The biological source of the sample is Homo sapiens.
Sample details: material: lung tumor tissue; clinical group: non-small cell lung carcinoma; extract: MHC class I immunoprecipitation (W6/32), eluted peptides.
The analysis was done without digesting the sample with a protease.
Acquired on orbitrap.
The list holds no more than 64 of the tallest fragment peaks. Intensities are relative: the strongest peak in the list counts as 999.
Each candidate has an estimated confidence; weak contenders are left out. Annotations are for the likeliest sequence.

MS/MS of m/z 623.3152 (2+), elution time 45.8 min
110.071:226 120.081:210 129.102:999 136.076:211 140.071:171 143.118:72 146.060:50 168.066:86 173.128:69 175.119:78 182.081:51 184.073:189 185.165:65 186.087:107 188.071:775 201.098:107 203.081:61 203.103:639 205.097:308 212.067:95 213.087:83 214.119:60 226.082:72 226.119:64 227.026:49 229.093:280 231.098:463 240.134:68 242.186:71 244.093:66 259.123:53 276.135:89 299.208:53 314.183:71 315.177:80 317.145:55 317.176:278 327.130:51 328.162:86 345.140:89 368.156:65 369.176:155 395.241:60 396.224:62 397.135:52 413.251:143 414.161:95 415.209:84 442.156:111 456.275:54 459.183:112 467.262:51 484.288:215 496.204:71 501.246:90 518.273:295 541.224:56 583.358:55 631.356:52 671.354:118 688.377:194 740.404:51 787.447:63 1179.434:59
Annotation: 205.097: y1 +W, 276.135: y2 +A, 518.273: y4 +KN, 631.356: y5 +L, 688.377: y6 +G, 787.447: y7 +V, 231.098: b2 +TE, 345.140: b3 +N, 459.183: b4 +N, 501.246: y4-NH3, 671.354: y6-NH3, 213.087: b2-H2O, 327.130: b3-H2O, 442.156: b4-NH3, 541.224: b5-NH3, 203.103: a2, 317.145: a3, 299.208: internal GLK, 314.183: internal KNA, 328.162: internal NNV, 413.251: internal GLKN
First choice: TENNVGLKNAW
Probability: 0.99
Mods: none
Error: +0.7 ppm
Bonds covered: 8 of 10
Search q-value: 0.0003
Protein: Tetraspanin-9 (TSPAN9, O75954)
Position in protein: 128-138
Neutral mass: 1244.616 Da
Residues the ladder does not order: T1-E2, K8-N9